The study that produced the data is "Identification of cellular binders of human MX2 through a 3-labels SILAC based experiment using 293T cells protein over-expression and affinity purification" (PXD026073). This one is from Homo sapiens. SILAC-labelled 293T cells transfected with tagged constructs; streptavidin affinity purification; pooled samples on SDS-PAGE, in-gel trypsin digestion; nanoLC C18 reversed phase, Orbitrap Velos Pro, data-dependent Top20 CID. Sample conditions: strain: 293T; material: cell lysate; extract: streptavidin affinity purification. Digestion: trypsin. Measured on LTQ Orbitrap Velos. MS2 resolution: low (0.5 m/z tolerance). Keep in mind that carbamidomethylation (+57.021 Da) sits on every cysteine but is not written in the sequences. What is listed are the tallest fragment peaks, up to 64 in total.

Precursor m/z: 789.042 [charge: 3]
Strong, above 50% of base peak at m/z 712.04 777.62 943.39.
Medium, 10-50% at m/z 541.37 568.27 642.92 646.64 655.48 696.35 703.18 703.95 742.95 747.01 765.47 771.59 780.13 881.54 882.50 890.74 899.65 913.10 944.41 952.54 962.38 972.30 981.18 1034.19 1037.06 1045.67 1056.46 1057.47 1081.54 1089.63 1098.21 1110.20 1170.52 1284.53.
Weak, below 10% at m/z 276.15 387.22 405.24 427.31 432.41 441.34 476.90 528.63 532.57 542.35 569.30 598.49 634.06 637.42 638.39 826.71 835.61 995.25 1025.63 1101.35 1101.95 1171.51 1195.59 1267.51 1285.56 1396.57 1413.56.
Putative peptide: VAQKNPGSVAENNLCSQYEEK - very high
Chemical formula: C98H157N29O37S
Monoisotopic mass: 2364.1016 Da
From protein: Interferon-induced GTP-binding protein Mx1 (MX1, P20591)
Protein positions: 28-48
Organism: Homo sapiens
Precursor neutral mass: 2364.104 Da
Termini: one end was not made by the enzyme
What each peak is: {"y2 +EK": 276.15, "y3 +E": 405.24, "y4 +Y": 568.27, "y5 +Q": 696.35, "y7 +CS": 943.39, "y8 +L": 1056.46, "y9 +N": 1170.52, "y10 +N": 1284.53, "y10^2+": 642.92, "y11 +E": 1413.56, "y12^2+ +A": 742.95, "y16^2+": 913.10, "y18^2+ +KN": 1034.19, "y19^2+ +Q": 1098.21, "b4": 427.31, "b6 +NP": 638.39, "b9 +GSV": 881.54, "b9^2+": 441.34, "b10 +A": 952.54, "b10^2+": 476.90, "b11 +E": 1081.54, "b12 +N": 1195.59, "b12^2+": 598.49, "b13^2+ +N": 655.48, "b14^2+ +L": 712.04, "b16^2+ +CS": 835.61, "b17^2+ +Q": 899.65, "b18^2+ +Y": 981.18, "b19^2+ +E": 1045.67, "b20^2+ +E": 1110.20, "y3-H2O": 387.22, "y10-NH3": 1267.51, "y11-NH3": 1396.57, "b11^2+ or b5": 541.37, "b8-NH3 or y6-H2O": 765.47, "y4 iso1": 569.30, "b9 iso1": 882.50, "y7 iso1": 944.41, "y8 iso1": 1057.47, "y9 iso1": 1171.51, "y10 iso1": 1285.56}